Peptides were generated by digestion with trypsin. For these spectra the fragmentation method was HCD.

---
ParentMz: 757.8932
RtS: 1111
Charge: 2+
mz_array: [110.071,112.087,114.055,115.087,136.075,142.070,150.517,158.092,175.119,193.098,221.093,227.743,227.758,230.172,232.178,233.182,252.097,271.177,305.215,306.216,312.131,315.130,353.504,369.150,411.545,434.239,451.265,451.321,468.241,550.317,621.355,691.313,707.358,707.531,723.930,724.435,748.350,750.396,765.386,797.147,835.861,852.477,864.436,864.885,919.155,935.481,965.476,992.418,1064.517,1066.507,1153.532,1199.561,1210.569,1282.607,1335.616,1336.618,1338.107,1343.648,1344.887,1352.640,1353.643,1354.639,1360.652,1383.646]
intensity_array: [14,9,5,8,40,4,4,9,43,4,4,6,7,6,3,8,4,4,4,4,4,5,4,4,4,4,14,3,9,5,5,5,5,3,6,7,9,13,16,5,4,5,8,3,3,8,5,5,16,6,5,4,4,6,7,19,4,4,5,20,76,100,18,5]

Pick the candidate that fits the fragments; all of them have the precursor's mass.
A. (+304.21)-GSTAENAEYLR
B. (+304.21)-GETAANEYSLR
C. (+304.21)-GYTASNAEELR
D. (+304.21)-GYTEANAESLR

Option: A; peptide: (+304.21)-GSTAENAEYLR. Matches (b and y ions) = 12 for A, 2 for B, 2 for C and 2 for D.

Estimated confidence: 99%
Annotation: 112.087 (imm. R-NH3), 136.075 (imm. Y), 158.092 (y1-NH3), 175.119 (y1), 271.177 (y2-NH3), 305.215 (intact tag), 315.130 (int. AEN), 434.239 (y3-NH3), 451.265 (y3), 550.317 (b3), 621.355 (b4), 748.350 (y6-NH3), 750.396 (b5), 765.386 (y6), 864.436 (b6), 935.481 (b7), 965.476 (y8), 1064.517 (b8), 1066.507 (y9), 1153.532 (y10), 1210.569 (b9-NH3)